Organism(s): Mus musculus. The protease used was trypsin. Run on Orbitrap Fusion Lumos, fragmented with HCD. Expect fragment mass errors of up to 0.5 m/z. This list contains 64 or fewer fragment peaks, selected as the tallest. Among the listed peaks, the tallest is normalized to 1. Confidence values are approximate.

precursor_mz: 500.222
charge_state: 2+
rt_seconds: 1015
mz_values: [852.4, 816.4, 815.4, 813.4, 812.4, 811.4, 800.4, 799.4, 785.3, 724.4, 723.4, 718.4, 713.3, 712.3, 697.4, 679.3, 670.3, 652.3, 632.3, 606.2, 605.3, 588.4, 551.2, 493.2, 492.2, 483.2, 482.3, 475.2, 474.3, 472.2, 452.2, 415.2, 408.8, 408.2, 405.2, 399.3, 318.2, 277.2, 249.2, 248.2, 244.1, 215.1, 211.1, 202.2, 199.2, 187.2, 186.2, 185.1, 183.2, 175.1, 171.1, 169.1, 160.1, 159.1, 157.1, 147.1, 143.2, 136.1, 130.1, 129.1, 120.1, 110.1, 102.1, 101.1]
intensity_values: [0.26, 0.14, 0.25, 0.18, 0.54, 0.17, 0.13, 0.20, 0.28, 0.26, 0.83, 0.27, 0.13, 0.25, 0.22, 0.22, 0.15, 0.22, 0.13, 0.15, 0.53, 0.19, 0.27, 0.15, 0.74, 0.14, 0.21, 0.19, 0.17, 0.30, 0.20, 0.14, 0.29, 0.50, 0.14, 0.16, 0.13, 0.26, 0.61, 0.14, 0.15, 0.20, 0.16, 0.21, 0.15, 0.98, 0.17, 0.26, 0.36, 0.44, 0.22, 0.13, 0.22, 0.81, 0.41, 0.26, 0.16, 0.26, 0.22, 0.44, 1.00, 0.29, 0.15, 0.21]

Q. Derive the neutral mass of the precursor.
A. The neutral mass is 998.429 Da, from (m/z − 1.00728) × 2.

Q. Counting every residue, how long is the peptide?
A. 8 amino acid residues.

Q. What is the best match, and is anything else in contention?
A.
* FECQPGYR (98%)

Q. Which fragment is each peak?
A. 723.4 y6, 492.2 y4, 249.2 a2, 605.3 b5, 175.1 y1, 157.1 y1-18, 136.1 imm. Y, 277.2 b2, 852.4 y7, 724.4 y6+i, 475.2 y4-17, 606.2 b5+i, 493.2 y4+i